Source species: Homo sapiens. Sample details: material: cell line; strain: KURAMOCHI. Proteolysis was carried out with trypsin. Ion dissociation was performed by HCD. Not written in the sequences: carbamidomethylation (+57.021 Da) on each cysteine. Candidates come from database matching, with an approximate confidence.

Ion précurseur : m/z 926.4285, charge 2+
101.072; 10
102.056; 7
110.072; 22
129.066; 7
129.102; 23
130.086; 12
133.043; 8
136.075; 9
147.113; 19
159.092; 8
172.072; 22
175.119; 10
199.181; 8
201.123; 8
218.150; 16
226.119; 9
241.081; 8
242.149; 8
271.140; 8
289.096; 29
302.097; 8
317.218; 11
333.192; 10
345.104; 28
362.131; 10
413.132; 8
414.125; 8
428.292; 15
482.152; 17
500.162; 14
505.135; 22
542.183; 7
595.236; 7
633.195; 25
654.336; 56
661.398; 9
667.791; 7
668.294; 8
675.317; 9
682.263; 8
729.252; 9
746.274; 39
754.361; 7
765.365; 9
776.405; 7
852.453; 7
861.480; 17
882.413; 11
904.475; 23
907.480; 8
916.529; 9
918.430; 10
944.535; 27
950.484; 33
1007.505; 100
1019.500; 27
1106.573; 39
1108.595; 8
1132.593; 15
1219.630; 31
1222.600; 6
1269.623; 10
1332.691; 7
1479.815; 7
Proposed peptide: (+43.01)-GDECQLVGPAQPSHWK [99%]
Elemental formula: C79H118N24O26S | Calculated monoisotopic mass: 1850.8370 Da | Mass error: +2.9 ppm | Matched intensity: 52% | Backbone bonds with an ion: 9 of 15 | Protein: Plectin (PLEC, Q15149) | Residues: 962-977 | Protein's organism: Homo sapiens | Observed mass: 1850.842 Da | Residues the ladder does not order: G1-E3, P9-Q11, P12-H14
Explained peaks: 101.072 (imm(Q)), 102.056 (imm(E)), 110.072 (imm(H)), 129.102 (y1-H2O), 130.086 (y1-NH3), 133.043 (imm(C(cam))), 147.113 (y1), 159.092 (imm(W)), 226.119 (int. QP), 242.149 (int. QL), 289.096 (int. CQ), 333.192 (y2), 345.104 (b3), 505.135 (b4), 633.195 (b5), 654.336 (y5), 729.252 (b6-NH3), 746.274 (b6), 765.365 (y6-NH3), 950.484 (y8), 1007.505 (y9), 1106.573 (y10)